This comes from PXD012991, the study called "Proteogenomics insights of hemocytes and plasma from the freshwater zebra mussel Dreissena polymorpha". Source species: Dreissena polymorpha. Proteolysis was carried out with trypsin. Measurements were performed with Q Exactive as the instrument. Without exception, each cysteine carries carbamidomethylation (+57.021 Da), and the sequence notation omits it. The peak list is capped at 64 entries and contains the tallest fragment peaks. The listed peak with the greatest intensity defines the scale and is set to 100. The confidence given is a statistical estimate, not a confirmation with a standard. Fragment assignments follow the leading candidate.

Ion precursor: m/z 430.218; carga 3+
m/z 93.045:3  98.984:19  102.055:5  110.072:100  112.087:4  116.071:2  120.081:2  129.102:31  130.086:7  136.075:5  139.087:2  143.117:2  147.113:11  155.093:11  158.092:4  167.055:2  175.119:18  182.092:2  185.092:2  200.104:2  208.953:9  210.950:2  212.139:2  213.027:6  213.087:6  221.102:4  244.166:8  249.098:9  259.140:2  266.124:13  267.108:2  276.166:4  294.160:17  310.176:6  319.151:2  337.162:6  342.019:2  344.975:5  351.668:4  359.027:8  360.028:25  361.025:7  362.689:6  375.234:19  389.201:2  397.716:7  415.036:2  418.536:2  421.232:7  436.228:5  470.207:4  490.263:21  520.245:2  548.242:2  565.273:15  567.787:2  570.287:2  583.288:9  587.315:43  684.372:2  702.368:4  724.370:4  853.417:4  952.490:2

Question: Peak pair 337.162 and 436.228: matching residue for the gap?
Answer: The gap comes to 99.066. The residue that fits is valine (V), residue mass 99.068.

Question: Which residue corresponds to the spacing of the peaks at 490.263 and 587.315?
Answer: Observed 97.052, residue mass 97.053, matched to proline (P).

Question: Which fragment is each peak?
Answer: immonium H (110.072), y(5) (587.315), y(4) (490.263), y(3) (375.234), y(1) (175.119), y(5)++ (294.160), b(5) (565.273), b(2) (266.124), b(2)-NH3 (249.098), y(6)++ (362.689), internal PD (213.087), b(3) (337.162), b(4) (436.228), immonium E (102.055), y(7) (853.417), y(6) (724.370), y(1)-NH3 (158.092), y(2) (276.166), b(6)++ (351.668), immonium R-NH3 (112.087), y(5)-NH3 (570.287), internal EH (267.108), y(2)-NH3 (259.140), internal PD-CO (185.092), internal QA (200.104), y(8) (952.490), y(10)-NH3++ (567.787), b(5)-NH3 (548.242), b(3)-H2O (319.151)

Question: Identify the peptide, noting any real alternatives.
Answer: HQAVEHPDVTR
ID confidence: 99%

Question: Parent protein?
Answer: Microsomal glutathione S-transferase 1 (DPMN_103312, A0A9D4JZ27), residues 57 to 67.

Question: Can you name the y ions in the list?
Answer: y1, y2, y3, y4, y5, y6, y7 and y8.

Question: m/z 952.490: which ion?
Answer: The ion y(8) accounts for m/z 952.490: the last 8 residues (VEHPDVTR), charge 1+.